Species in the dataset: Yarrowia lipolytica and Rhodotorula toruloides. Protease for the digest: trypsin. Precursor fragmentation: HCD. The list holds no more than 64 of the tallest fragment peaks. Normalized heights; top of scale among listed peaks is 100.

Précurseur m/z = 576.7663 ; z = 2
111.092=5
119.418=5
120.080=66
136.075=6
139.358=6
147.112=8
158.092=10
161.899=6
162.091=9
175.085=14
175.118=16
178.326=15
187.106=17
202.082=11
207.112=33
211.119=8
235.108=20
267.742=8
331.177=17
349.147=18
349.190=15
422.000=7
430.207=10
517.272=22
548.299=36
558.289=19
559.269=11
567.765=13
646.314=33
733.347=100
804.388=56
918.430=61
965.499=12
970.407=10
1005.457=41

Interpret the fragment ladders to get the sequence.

Precursor: m/z 576.7663; charge: 2+; neutral mass: 1151.518 Da.

y series from the C-terminal end, starting value H2O + H+ (19.018):
y1 175.118: +156.100 = R
y(n) 517.272: +342.154 = residues not identified by this step
y(n) 646.314: +129.042 = E
y(n) 733.347: +87.033 = S
y(n) 804.388: +71.041 = A
y(n) 918.430: +114.042 = N
y(n) 1005.457: +87.027 = S
Last y ion to whole peptide (MH+): 147.07 = F

b ions, from the N-terminus, starting at a proton (1.007):
b2 235.108: +234.101 = possibly A + Y, or F + S, or H + P (order not shown)
b3 349.147: +114.039 = N

Combined: FSNASE[342.154 Da]R. These steps give only the mass of each gap.

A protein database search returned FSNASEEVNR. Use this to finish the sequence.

342.154: EVN, 342.154 by calculation
Peptide mass: 1151.521 Da (calculated).

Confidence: 99%
Matched peaks:
  733.347 y6
  120.080 Imm-F
  918.430 y8
  804.388 y7
  1005.457 y9
  207.112 a2
  646.314 y5
  517.272 y4
  235.108 b2
  349.147 b3
  175.118 y1
  567.765 prec-18^2
  202.082 internal-SN
  158.092 y1-17